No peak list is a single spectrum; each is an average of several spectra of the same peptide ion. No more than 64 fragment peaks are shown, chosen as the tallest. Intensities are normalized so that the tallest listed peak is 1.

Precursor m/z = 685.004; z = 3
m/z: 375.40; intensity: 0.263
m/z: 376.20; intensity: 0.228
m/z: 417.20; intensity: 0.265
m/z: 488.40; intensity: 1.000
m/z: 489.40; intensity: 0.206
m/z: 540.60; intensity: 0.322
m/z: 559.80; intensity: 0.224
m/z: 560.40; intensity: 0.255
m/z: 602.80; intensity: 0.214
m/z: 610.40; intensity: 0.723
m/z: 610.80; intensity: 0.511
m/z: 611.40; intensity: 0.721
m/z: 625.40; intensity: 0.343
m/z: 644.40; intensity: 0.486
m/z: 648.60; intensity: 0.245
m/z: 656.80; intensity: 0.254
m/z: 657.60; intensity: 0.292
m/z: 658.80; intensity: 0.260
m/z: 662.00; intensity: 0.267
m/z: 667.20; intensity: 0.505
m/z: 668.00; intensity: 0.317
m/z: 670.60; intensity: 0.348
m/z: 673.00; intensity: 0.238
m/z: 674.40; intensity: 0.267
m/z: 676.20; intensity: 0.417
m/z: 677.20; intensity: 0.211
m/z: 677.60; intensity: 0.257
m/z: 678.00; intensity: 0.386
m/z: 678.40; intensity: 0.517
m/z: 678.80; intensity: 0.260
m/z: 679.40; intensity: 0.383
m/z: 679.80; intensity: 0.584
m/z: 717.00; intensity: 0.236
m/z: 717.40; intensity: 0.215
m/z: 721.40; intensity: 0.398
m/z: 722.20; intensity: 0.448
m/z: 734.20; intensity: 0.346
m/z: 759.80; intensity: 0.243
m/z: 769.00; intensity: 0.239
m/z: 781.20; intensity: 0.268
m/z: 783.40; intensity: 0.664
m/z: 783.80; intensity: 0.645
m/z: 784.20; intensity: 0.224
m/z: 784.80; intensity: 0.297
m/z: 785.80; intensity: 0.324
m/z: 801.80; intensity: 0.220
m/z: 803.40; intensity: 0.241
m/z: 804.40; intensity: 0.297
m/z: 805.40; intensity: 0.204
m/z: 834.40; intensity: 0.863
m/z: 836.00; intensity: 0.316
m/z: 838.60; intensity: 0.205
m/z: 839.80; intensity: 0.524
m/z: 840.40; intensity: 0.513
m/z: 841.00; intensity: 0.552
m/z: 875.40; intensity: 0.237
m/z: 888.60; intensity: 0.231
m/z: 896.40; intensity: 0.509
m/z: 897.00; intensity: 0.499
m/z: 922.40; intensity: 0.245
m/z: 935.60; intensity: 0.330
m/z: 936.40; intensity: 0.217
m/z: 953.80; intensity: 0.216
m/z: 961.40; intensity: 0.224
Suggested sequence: MFVDEVITGQEC(+57.02)GVLLDK - confident, 99%
PTMs: carbamidomethylation on C12
Calculated mass: 2051.9908 Da
Matched intensity: 35%
Backbone bonds with an ion: 12 of 17
Residues the ladder does not order: F2-V3, E5-V6, G9-E11, D17-K18
Matched peaks:
375.40 → y3
488.40 → y4
644.40 → y6
804.40 → y7
559.80 → y10(2+)
610.40 → y11(2+)
667.20 → y12(2+)
781.20 → y14(2+)
838.60 → y15(2+)
961.40 → y17(2+)
721.40 → b6
834.40 → b7
935.60 → b8
625.40 → b11(2+)
734.20 → b13(2+)
783.40 → b14(2+)
896.40 → b16(2+)
489.40 → y4 M+1
936.40 → b8 M+1

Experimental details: Source species: Danio rerio. The data were collected using CID fragmentation. The fragment scans are low resolution (about ±0.5 m/z).